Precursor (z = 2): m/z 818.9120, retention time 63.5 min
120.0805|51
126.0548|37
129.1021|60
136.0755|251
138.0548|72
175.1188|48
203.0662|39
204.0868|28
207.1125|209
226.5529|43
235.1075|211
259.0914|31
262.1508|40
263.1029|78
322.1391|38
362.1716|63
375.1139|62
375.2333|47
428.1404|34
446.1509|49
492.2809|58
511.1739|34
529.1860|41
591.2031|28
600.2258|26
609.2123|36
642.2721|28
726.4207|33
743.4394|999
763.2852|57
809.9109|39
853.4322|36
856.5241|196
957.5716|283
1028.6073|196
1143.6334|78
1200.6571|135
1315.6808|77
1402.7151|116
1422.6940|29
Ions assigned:
175.1188 y1
262.1508 y2
375.2333 y3
743.4394 y7
856.5241 y8
957.5716 y9
1028.6073 y10
1143.6334 y11
1200.6571 y12
1315.6808 y13
1402.7151 y14
235.1075 b2
322.1391 b3
609.2123 b6
591.2031 b6-H2O
763.2852 b8-H2O
207.1125 a2
809.9109 p-H2O++
203.0662 internal SD
375.1139 internal SDGD
136.0755 Y immonium
Sequence: YASDGDATIPSAIISR
ID confidence: very strong
Could also be: none in contention
Mods: none
Formula: C70H113N19O26
Intensity explained: 79%
Cleavages seen: 11 of 15
Taxon: Fervidobacterium pennivorans
Precursor neutral mass: 1635.809 Da
Order not fixed by the main ion series: Y1-A2, P10-I13

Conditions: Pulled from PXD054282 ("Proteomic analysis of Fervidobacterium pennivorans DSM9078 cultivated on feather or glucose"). Sample source (organism): Fervidobacterium pennivorans DSM 9078. Protease for the digest: trypsin. Recorded on Orbitrap Exploris 480.